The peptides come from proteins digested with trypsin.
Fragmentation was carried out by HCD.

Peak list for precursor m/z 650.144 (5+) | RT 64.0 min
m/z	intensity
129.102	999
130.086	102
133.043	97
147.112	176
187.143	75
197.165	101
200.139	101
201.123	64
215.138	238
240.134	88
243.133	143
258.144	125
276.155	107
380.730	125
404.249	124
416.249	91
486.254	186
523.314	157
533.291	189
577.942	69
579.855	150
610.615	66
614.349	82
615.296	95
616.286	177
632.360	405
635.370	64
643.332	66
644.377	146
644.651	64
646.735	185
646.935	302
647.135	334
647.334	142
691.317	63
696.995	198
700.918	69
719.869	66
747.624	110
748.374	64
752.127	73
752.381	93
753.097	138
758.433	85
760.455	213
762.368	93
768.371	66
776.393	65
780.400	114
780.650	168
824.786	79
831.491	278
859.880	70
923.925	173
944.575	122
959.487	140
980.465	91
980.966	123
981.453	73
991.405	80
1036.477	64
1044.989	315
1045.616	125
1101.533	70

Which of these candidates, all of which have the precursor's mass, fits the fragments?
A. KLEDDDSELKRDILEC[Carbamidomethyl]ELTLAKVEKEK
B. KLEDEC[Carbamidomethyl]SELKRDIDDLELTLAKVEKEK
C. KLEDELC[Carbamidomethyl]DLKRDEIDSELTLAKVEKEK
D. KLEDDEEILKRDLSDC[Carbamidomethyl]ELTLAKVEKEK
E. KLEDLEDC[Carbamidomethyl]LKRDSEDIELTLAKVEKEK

KLEDEC[Carbamidomethyl]SELKRDIDDLELTLAKVEKEK, option B.

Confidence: 99%
Marked peaks: 147.112 [y1], 276.155 [y2], 404.249 [y3], 533.291 [y4], 632.360 [y5], 760.455 [y6], 380.730 [y6++], 831.491 [y7], 416.249 [y7++], 944.575 [y8], 1045.616 [y9], 523.314 [y9++], 579.855 [y10++], 644.377 [y11++], 700.918 [y12++], 758.433 [y13++], 824.786 [y21+++], 959.487 [y24+++], 486.254 [b4], 615.296 [b5], 991.405 [b8], 577.942 [b14+++], 923.925 [b15++], 616.286 [b15+++], 980.465 [b16++], 1044.989 [b17++], 696.995 [b17+++], 1101.533 [b18++], 768.371 [b19+++], 129.102 [y1-H2O], 130.086 [y1-NH3], 258.144 [y2-H2O], 614.349 [y5-H2O], 635.370 [y11-H2O++], 1036.477 [b17-NH3++], 646.735 [precursor-NH3^5], 187.143 [internal LT-CO], 200.139 [internal AK], 215.138 [internal LT], 243.133 [internal LE], 133.043 [Imm-C(cam)], 646.935 [precursor-NH3^5 M+1], 647.135 [precursor-NH3^5 M+2], 647.334 [precursor-NH3^5 M+3], 980.966 [b16++ M+1]